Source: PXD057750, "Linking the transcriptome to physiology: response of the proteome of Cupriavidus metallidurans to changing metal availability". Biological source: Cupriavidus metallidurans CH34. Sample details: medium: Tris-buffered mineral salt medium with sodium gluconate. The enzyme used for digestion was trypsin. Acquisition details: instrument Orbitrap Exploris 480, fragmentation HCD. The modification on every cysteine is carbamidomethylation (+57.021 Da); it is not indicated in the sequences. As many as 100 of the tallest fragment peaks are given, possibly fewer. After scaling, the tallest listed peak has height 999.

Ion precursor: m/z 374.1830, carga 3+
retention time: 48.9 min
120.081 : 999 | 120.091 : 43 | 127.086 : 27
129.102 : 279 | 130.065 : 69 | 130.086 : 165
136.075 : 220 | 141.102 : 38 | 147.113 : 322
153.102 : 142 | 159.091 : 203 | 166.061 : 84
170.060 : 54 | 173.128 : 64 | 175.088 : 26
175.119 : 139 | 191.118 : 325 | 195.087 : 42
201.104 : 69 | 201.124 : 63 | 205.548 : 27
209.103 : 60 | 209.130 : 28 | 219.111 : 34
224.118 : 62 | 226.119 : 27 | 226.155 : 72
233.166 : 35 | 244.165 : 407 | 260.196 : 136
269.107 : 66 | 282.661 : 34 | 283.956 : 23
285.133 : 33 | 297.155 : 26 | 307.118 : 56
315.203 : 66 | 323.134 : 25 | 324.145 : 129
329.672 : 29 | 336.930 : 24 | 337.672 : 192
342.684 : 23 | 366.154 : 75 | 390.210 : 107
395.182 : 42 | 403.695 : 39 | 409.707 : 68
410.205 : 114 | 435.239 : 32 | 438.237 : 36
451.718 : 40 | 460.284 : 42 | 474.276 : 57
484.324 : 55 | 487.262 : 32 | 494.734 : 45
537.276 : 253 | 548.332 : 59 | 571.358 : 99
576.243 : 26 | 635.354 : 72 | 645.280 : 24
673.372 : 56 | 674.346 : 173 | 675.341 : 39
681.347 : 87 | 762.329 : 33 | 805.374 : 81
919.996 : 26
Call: AFPMHFSQR (confidence 99%)
Mods: none; Elemental formula: C51H73N15O12S; Calculated mass: 1119.5284 Da; Share of listed intensity explained: 35%; Bonds covered: 6 of 8; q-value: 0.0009; From protein: Ferredoxin--NADP reductase 1 (Rmet_1063, Q1LPH7); Location: 87-95; Neutral mass: 1119.527 Da
Matched peaks:
- immonium F, 120.081
- y1, 175.119
- a2, 191.118
- b2-H2O, 201.104
- b2, 219.111
- y5 2+, 337.672
- y3, 390.210
- y7 2+, 451.718
- y4, 537.276
- y5, 674.346
- y6, 805.374